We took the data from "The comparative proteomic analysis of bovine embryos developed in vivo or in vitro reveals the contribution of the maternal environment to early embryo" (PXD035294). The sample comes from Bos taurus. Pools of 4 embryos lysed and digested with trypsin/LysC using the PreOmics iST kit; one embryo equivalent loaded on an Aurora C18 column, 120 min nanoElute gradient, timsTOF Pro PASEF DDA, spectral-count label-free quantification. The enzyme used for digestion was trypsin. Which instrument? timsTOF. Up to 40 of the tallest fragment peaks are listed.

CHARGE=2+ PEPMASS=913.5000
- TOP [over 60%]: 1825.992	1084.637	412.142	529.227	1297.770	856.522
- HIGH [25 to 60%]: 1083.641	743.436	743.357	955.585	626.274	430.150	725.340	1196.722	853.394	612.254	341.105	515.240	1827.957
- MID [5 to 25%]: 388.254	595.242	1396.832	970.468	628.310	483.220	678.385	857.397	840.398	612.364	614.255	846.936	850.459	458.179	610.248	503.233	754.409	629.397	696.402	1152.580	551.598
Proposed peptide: ENDAVTIQVLNQLIQK
Estimated confidence: 0.99
Modifications: none; Monoisotopic mass: 1824.9945 Da; Precursor error: -5.0 ppm; Intensity explained: 73%; Bond coverage: 9 of 15; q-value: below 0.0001; From protein: Vacuolar protein sorting-associated protein 35 (VPS35, Q2HJG5); Protein's organism: Bos taurus; Residues the ladder does not order: E1-A4, Q12-L13, I14-K16
Annotated peaks:
b(3)-H2O+	341.105
y(3)+	388.254
b(4)-H2O+	412.142
b(4)+	430.150
b(5)+	529.227
b(6)-H2O+	612.254
y(5)-NH3+	612.364
y(5)+	629.397
b(7)-H2O+	725.340
b(7)+	743.357
y(6)+	743.436
b(8)-H2O+	853.394
y(7)+	856.522
y(8)+	955.585
b(9)+	970.468
y(9)+	1083.641
y(9)+ isotope	1084.637
y(10)+	1196.722
y(11)+	1297.770
y(12)+	1396.832
precursor+	1825.992